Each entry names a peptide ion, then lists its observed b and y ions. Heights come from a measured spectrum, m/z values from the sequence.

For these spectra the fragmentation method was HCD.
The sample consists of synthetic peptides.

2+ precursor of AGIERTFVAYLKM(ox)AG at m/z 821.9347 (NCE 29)
294.112 | 51 y3,
422.207 | 41 y4,
473.261 | 11 b9++,
535.291 | 14 y5,
554.793 | 13 b10++,
611.335 | 11 b11++,
675.382 | 7 b12++,
698.354 | 9 y6,
748.900 | 34 b13++,
769.391 | 8 y7,
775.410 | 9 b7,
784.419 | 37 b14++,
874.478 | 23 b8,
945.515 | 47 b9,
1108.579 | 63 b10,
1221.663 | 100 b11,
1349.758 | 73 b12

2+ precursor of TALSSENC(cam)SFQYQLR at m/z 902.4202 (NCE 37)
173.092 | 100 b2,
175.119 | 46 y1,
286.176 | 20 b3,
288.203 | 24 y2,
373.208 | 6 b4,
416.262 | 32 y3,
579.325 | 58 y4,
707.383 | 39 y5,
854.452 | 41 y6,
941.484 | 68 y7,
1101.515 | 53 y8,
1215.557 | 70 y9,
1344.600 | 33 y10,
1431.632 | 48 y11,
1518.664 | 55 y12,
1631.748 | 8 y13

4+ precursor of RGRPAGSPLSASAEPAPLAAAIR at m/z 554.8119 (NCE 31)
175.119 | 5 y1,
356.229 | 50 y7++,
359.240 | 3 y3,
379.876 | 3 b12+++,
430.277 | 7 y4,
440.274 | 13 y9++,
446.759 | 8 b9++,
490.275 | 8 b10++,
501.314 | 21 y5,
502.599 | 3 b16+++,
525.794 | 13 b11++,
569.310 | 24 b12++,
604.828 | 42 b13++,
614.398 | 10 y6,
669.350 | 100 b14++,
681.376 | 18 b22+++,
711.451 | 60 y7,
717.876 | 5 b15++,
753.395 | 33 b16++,
782.488 | 6 y8,
879.541 | 37 y9,
1008.584 | 3 y10

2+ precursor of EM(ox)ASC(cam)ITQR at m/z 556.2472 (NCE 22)
175.119 | 18 y1,
277.085 | 21 b2,
303.178 | 24 y2,
339.174 | 2 y5++,
348.122 | 7 b3,
382.690 | 4 y6++,
404.225 | 100 y3,
418.208 | 14 y7++,
435.154 | 3 b4,
491.726 | 8 y8++,
517.309 | 39 y4,
595.185 | 1 b5,
677.340 | 44 y5,
708.269 | 3 b6,
764.372 | 43 y6,
809.317 | 1 b7,
835.409 | 47 y7,
937.375 | 1 b8,
982.444 | 1 y8

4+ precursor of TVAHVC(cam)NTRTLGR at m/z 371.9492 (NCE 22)
175.119 | 3 y1,
201.123 | 5 b2,
232.140 | 1 y2,
359.526 | 1 y9+++,
405.212 | 32 y10+++,
409.236 | 3 y7++,
428.891 | 100 y11+++,
461.914 | 45 y12+++,
489.251 | 15 y8++,
538.785 | 34 y9++,
607.315 | 7 y10++,
642.833 | 1 y11++

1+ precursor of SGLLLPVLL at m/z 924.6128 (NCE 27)
245.186 | 15 y2,
258.145 | 24 b3,
344.254 | 3 y3,
371.229 | 51 b4,
441.307 | 100 y4,
484.313 | 31 b5,
554.391 | 12 y5,
581.366 | 6 b6,
680.434 | 21 b7,
793.518 | 9 b8